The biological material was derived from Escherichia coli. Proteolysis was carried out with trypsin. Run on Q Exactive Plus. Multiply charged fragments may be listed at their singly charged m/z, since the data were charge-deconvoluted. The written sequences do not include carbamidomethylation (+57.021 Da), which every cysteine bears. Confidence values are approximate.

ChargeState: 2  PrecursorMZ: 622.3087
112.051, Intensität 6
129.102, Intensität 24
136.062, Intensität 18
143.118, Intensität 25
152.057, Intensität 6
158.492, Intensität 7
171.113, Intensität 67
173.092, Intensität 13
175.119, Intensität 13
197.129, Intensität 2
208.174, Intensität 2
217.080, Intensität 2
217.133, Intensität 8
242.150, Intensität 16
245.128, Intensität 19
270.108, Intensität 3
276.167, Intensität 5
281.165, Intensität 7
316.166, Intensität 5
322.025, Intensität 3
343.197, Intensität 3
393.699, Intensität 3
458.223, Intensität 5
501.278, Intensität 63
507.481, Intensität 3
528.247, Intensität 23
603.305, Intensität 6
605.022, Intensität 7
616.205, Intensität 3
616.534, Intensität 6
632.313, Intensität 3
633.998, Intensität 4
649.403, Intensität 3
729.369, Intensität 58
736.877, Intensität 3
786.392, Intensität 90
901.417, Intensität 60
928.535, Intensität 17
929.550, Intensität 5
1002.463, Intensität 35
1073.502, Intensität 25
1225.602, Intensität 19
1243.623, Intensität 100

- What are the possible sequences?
  VAATDGPMPQTR
Confidence in the match: high

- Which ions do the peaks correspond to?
  143.118 a2, 171.113 b2, 173.092 internal AT, 175.119 y1, 217.080 internal TD, 242.150 b3, 270.108 internal DGP, 276.167 y2, 343.197 b4, 393.699 y7^2, 458.223 b5, 501.278 y4, 528.247 y10-18^2, 632.313 y5, 729.369 y6, 786.392 y7, 901.417 y8, 1002.463 y9, 1073.502 y10

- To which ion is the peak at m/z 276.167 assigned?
  mz=276.167; ion=y2; description=the last 2 residues (TR), charge 1+

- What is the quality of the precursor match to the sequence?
  The calculated value is m/z 622.3086, and the resulting error is +0.1 ppm.

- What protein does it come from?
  Elongation factor Tu (tufA, P0A6N3), residues 106 to 117.

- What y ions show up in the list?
  y1, y2, y4, y5, y6, y7, y8, y9 and y10.